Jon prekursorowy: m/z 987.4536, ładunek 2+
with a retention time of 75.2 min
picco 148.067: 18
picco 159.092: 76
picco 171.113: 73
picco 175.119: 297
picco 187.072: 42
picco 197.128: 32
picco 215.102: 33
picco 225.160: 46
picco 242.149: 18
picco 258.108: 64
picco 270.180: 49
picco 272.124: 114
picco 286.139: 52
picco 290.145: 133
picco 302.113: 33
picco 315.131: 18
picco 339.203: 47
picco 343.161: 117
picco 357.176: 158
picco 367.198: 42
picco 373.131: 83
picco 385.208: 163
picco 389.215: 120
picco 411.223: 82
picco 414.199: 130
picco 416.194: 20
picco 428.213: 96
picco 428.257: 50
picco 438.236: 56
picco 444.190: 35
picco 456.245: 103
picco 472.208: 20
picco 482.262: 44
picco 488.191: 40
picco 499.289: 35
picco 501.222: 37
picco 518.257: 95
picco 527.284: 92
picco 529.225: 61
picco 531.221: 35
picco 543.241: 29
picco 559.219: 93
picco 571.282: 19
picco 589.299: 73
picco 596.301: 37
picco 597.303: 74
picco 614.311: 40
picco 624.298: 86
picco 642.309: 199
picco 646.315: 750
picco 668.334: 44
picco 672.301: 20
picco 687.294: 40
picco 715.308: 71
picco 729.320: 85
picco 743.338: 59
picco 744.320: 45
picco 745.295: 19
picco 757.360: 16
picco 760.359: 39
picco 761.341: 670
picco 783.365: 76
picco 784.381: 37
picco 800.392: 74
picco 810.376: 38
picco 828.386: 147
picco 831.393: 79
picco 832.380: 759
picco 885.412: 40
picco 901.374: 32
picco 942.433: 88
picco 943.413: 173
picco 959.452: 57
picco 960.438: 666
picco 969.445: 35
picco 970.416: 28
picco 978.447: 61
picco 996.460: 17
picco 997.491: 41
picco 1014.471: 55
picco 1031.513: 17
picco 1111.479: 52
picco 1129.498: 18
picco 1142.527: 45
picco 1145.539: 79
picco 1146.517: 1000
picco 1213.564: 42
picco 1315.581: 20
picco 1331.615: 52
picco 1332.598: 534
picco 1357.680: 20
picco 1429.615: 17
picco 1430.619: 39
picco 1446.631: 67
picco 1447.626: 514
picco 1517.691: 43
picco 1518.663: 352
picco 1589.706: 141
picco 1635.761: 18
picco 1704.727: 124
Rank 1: LGVDAADWWQAN[Deamidated]GAEVDR
Est. probability: 99%
Mods: deamidation on N12; Molecular formula: C86H124N24O30; Precursor error: +0.6 ppm; Share of listed intensity explained: 81%; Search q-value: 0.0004; From protein: Glycine oxidase (Pden_0041, A1AY14); Species: Paracoccus denitrificans; Precursor neutral mass: 1972.893 Da
Matched peaks:
y1	175.119
y2	290.145
y3	389.215
y4	518.257
y5	589.299
y6	646.315
y7	761.341
y8	832.380
y9	960.438
y10	1146.517
y11	1332.598
y12	1447.626
y13	1518.663
y14	1589.706
y15	1704.727
b2	171.113
b3	270.180
b4	385.208
b5	456.245
b6	527.284
b7	642.309
b8	828.386
b9	1014.471
b10	1142.527
b11	1213.564
y5-H2O	571.282
y7-H2O	743.338
y7-NH3	744.320
y9-H2O	942.433
y9-NH3	943.413
y9-NH3++	472.208
y10-NH3	1129.498
y11-NH3	1315.581
y12-H2O	1429.615
y12-H2O++	715.308
b4-H2O	367.198
b5-H2O	438.236
b7-H2O	624.298
b8-H2O	810.376
b9-H2O	996.460
a6	499.289
a7	614.311
a8	800.392
p-H2O++	978.447
internal DA	187.072
internal VD	215.102
internal DAA	258.108
internal GVD	272.124
internal VDA	286.139
internal DW	302.113
internal QAN[Deamidated]	315.131
internal GVDA	343.161
internal VDAA	357.176
internal AADW	444.190
internal DWW	488.191
internal WWQ	501.222
imm. W	159.092

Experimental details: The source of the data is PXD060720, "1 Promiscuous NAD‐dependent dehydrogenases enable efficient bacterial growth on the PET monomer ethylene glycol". Taxon: Paracoccus denitrificans SD1. Sample details: material: cells. Enzyme: trypsin. Mass spectrometer Orbitrap Exploris 480, fragmentation HCD.